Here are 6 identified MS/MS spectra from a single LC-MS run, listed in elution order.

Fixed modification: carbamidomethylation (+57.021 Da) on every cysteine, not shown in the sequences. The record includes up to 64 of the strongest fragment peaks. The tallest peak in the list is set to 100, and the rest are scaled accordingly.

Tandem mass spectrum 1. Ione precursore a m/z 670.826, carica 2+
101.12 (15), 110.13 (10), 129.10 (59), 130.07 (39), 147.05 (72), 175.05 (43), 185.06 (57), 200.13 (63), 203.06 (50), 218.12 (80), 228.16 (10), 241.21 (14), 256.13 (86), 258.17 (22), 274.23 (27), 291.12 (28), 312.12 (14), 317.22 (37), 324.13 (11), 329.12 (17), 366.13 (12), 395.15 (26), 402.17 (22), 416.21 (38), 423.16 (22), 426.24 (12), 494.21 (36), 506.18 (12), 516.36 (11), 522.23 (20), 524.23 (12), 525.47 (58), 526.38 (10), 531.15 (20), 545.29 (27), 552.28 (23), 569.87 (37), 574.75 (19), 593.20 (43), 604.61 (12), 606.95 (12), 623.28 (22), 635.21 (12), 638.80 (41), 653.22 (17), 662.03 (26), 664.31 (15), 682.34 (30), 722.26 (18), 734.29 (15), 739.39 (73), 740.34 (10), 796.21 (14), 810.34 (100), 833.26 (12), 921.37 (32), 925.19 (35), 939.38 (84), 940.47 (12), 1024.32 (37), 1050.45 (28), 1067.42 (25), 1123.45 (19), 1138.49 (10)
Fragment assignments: y8 810.34, b3-18 256.13, y9 939.38, y2 218.12, y7 739.39, y1 147.05, y2-18 200.13, y1-18 129.10, b2-18 185.06, b2 203.06, a2 175.05, y4 416.21, y3 317.22, b10 1024.32, y11(2+) 569.87, b9 925.19, y6 682.34, y10-17 1050.45, y5 545.29, p-18(2+) 662.03, y10 1067.42, b4 402.17, b5 531.15, b11 1123.45, y6-18 664.31, b8 796.21, y9 isotope 940.47, Imm-H 110.13, y7 isotope 740.34, y11 1138.49
Peptide: DSAQEAGHEVVAK 99%
Calculated mass: 1339.6368 Da
Matched intensity: 63%

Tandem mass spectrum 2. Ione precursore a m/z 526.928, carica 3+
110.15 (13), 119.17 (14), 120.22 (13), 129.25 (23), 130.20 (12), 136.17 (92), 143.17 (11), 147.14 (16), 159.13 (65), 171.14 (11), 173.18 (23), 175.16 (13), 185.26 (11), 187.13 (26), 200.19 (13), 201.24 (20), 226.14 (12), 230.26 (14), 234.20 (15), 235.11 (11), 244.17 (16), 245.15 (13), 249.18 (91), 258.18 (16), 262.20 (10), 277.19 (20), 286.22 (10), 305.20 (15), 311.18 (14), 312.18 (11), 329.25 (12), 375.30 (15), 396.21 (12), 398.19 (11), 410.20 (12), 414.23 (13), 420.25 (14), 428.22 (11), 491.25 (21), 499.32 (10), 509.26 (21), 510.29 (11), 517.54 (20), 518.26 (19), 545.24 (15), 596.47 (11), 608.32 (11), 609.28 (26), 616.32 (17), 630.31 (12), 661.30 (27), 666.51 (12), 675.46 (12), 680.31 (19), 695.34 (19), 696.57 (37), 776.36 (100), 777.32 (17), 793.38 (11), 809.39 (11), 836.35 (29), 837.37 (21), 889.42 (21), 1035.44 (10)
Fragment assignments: y7-17 776.36, y5 609.28, y6 680.31, y7-17 isotope 777.32, y2-18 244.17, y3 375.30, b2 230.26, y1 175.16, Imm-H 110.15, y12(2+) 675.46, y7 793.38, y2 262.20
Peptide: TQGNHTFLASM[Oxidation]LSR 99%
Calculated mass: 1577.7620 Da
Matched intensity: 21%
Organism: Salmonella phage

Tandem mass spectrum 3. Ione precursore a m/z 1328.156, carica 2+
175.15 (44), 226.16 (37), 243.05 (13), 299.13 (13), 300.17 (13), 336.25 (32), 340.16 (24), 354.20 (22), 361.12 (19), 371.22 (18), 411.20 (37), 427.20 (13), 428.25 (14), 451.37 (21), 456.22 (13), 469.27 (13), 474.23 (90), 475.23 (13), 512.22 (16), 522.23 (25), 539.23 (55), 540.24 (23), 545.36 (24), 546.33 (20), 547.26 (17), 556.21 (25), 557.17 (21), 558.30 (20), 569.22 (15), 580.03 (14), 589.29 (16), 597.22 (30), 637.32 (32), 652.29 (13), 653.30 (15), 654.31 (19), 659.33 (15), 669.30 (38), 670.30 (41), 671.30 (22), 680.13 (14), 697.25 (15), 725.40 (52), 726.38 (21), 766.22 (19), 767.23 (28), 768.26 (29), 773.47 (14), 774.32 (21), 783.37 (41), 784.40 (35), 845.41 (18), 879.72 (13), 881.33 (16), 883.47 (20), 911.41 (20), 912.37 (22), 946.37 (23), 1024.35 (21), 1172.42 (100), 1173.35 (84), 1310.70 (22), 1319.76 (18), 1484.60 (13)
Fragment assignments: y11 1172.42, y4 474.23, y11 isotope 1173.35, b5 539.23, b6 725.40, y1 175.15, b2 226.16, b3-18 336.25, b5-17 522.23, y9 946.37, b5 isotope 540.24, b3 354.20, b6 isotope 726.38, y7 774.32, b7 911.41, a7 883.47, y3 361.12, y8 845.41, y5 589.29, y4-18 456.22, y4 isotope 475.23
Peptide: KPQNAWWLTNMIPETAGQDIGER 95%
Calculated mass: 2654.2911 Da
Matched intensity: 46%
Organism: Salmonella phage

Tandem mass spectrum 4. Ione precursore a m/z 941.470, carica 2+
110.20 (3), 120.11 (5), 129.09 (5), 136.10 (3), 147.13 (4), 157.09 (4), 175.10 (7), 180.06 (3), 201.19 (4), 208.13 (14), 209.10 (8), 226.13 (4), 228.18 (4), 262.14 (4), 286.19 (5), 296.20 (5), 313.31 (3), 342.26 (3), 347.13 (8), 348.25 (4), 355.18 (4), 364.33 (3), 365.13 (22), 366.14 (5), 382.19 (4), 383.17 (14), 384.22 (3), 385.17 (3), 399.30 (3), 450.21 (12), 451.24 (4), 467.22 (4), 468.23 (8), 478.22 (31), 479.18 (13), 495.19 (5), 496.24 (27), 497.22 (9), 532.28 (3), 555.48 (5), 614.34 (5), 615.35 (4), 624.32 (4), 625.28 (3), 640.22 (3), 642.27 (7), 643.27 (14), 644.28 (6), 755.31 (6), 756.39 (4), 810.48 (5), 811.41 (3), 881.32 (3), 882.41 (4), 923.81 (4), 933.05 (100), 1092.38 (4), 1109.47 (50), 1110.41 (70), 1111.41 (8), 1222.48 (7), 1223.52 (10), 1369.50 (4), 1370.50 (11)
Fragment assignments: y9 1109.47, y4-18 478.22, y4 or b5-17 496.24, b2-18 208.13, b6-17 643.27, b4-17 383.17, y4-18 isotope 479.18, y10 1222.48, y1 175.10, b6-18 642.27, b7-18 755.31, b6-17 isotope 644.28, y9(2+) 555.48, b5-18 495.19, y6 810.48, Imm-F 120.11, b3-17 296.20, y9-17 1092.38, b2 226.13, b4-18 382.19, y1-18 157.09, y5 624.32, y2 262.14, y7 881.32, b3 313.31, b4-17 isotope 384.22
Peptide: QPSSLFIPMAWQSFSR 99%
Calculated mass: 1880.9243 Da
Matched intensity: 41%

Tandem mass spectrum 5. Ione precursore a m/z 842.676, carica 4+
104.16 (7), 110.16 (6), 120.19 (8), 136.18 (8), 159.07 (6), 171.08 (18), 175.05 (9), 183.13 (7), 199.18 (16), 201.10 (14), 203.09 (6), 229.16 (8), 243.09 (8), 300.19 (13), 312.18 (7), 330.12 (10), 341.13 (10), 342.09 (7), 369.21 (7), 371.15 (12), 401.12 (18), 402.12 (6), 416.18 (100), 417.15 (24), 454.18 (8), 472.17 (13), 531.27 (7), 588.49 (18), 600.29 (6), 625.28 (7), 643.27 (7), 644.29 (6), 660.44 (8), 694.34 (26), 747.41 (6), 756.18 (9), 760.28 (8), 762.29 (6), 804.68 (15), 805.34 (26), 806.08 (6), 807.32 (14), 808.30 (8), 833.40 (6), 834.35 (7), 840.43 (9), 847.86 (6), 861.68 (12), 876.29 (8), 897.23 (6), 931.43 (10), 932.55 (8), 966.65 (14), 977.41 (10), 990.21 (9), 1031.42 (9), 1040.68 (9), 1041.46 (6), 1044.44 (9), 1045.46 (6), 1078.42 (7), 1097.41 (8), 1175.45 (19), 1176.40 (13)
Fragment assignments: y4 416.18, b18(3+) 694.34, y4 isotope 417.15, y11 1175.45, a2 171.08, b4 401.12, y11(2+) 588.49, b2 199.18, y7 807.32, b4(2+) 201.10, b5 472.17, y11 isotope 1176.40, y9 977.41, b3 330.12, b18-18(2+) 1031.42, b18(2+) 1040.68, y1 175.05, b5-18 454.18, y7 isotope 808.30, b3-18 312.18, y5 531.27, y10 1078.42, Imm-H 110.16, b4 isotope 402.12
Peptide: TPMAAPLCEEFIRPTLHDIPTGIYLDPGSR 90%
Calculated mass: 3366.6741 Da
Matched intensity: 54%
Organism: Salmonella phage

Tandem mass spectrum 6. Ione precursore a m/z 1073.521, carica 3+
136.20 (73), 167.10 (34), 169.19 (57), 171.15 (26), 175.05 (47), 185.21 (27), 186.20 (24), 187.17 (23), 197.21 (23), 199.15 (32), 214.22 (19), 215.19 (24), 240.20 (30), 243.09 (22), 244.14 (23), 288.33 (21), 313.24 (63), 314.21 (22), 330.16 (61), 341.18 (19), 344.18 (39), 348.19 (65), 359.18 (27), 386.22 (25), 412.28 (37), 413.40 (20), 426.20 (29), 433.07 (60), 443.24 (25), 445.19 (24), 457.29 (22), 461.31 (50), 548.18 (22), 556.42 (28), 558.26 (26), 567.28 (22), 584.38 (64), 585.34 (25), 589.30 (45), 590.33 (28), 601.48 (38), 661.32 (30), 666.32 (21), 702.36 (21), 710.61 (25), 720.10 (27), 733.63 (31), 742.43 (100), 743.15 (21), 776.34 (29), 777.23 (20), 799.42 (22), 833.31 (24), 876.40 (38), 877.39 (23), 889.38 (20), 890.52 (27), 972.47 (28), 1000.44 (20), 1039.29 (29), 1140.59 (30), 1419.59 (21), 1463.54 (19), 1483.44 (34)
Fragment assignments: y12(2+) 742.43, Imm-Y 136.20, y1 175.05, y7 876.40, y5 601.48, y12 1483.44, y9 1140.59, b2-18 240.20, y8 1039.29, b4-18 426.20, y16(2+) 972.47, b6 720.10, y3 359.18, b7 833.31, y4(2+) 244.14, y7 isotope 877.39, b6-18 702.36, y2 288.33, y3-18 341.18
Peptide: EQEGYLLTLDIPSYLPVM[Oxidation]TYCDNQALR 90%
Calculated mass: 3217.5312 Da
Matched intensity: 32%

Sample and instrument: The specimen is from Salmonella phage SPN3US. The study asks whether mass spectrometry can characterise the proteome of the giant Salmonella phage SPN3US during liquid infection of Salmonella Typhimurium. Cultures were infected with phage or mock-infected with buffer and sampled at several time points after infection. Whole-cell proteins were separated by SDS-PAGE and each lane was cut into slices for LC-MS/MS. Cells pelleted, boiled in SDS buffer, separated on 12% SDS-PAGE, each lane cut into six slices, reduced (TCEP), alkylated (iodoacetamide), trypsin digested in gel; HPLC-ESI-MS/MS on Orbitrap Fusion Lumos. Experimental condition: material: cells; medium: M9CA medium with glucose. Proteins were cut into peptides with trypsin. Instrument | Orbitrap Fusion Lumos. MS2 resolution: low (0.5 m/z tolerance).